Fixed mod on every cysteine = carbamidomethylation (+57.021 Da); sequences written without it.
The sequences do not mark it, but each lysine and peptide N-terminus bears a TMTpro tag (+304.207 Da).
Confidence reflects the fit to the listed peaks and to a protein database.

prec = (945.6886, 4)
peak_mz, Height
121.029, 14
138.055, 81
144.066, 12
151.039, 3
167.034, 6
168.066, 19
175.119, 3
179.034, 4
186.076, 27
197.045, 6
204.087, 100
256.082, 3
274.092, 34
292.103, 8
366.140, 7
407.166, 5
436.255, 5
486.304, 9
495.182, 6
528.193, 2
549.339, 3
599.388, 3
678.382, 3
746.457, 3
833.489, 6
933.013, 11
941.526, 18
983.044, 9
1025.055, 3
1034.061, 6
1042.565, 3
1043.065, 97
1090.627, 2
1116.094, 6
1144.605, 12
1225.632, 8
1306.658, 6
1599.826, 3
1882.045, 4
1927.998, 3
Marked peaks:
- ox HexNAc fragment, 138.055
- ox HexNAc fragment, 144.066
- ox HexNAc-2H2O, 168.066
- y1, 175.119
- ox HexNAc-H2O, 186.076
- ox HexNAc, 204.087
- ox NeuAc-H2O, 274.092
- ox NeuAc, 292.103
- ox HexHexNAc, 366.140
- b1, 436.255
- y4, 486.304
- ox Hex2HexNAc, 528.193
- b2, 549.339
- y5, 599.388
- b3, 678.382
- y6, 746.457
- y7, 833.489
- Y0²⁺, 941.526
- Y1²⁺, 1043.065
- y10, 1090.627
- Y1+Fuc²⁺, 1116.094
- Y2²⁺, 1144.605
- Y3²⁺, 1225.632
- Y4²⁺, 1306.658
- Y0, 1882.045
Putative IDs:
1. MIEN(HexNAc4Hex4Fuc1NeuAc1)GSLSFLPTLR (90%)
Formula: C151[13C]7H260N24[15N]2O76S | Theoretical neutral mass: 3778.7176 Da | Matched intensity: 85% | Bond coverage: 9 of 13 | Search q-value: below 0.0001 | Source protein: Biglycan (BGN, P21810) | Species: Homo sapiens | Measured neutral mass: 3778.725 Da | Residues the ladder does not order: G5-L7, P11-L13

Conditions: Organism of origin: Homo sapiens. Recorded for this sample: material: aortic valve leaflet; extract: guanidine HCl extract, glycopeptide enriched (HILIC-Z); multiplexed groups: control valve, noncalcified and calcified regions of diseased valve, pooled reference. The enzyme used for digestion was trypsin. Measured on Orbitrap Ascend (HCD).